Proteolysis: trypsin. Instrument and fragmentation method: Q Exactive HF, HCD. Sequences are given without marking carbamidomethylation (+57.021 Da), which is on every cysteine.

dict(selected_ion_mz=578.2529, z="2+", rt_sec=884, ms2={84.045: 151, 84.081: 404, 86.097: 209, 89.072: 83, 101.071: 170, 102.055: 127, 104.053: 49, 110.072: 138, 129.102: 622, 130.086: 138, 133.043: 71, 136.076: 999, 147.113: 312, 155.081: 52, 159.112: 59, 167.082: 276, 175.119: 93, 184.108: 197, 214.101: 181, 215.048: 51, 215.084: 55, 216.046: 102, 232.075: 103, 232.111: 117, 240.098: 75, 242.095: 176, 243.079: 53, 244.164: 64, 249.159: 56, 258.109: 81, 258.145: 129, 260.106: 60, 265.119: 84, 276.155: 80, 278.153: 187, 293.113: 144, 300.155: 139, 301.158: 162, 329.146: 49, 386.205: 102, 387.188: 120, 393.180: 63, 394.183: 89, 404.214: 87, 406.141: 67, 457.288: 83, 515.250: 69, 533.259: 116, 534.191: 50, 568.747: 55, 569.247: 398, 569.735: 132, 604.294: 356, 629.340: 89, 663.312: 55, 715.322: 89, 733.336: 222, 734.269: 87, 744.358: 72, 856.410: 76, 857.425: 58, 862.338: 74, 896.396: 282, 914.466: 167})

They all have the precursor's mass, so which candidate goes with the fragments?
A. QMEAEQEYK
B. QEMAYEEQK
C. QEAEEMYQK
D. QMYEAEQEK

Select D (QMYEAEQEK). Ion types: b and y; matched: 3 for A, 4 for B, 3 for C and 8 for D.

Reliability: 99%
Assigned peaks: [(147.113, "y1"), (276.155, "y2"), (404.214, "y3"), (533.259, "y4"), (604.294, "y5"), (733.336, "y6"), (896.396, "y7"), (260.106, "b2"), (129.102, "y1-H2O"), (130.086, "y1-NH3"), (258.145, "y2-H2O"), (386.205, "y3-H2O"), (387.188, "y3-NH3"), (515.250, "y4-H2O"), (715.322, "y6-H2O"), (242.095, "b2-H2O"), (243.079, "b2-NH3"), (406.141, "b3-NH3"), (862.338, "b7-H2O"), (101.071, "a1"), (232.111, "a2"), (569.247, "prec-H2O++"), (569.735, "prec-NH3++"), (240.098, "int(EQ-H2O)"), (258.109, "int(EQ)"), (265.119, "int(YE-CO)"), (293.113, "int(YE)"), (329.146, "int(AEQ)"), (84.045, "imm(E-H2O)"), (84.081, "imm(K-NH3)"), (102.055, "imm(E)"), (104.053, "imm(M)"), (136.076, "imm(Y)")]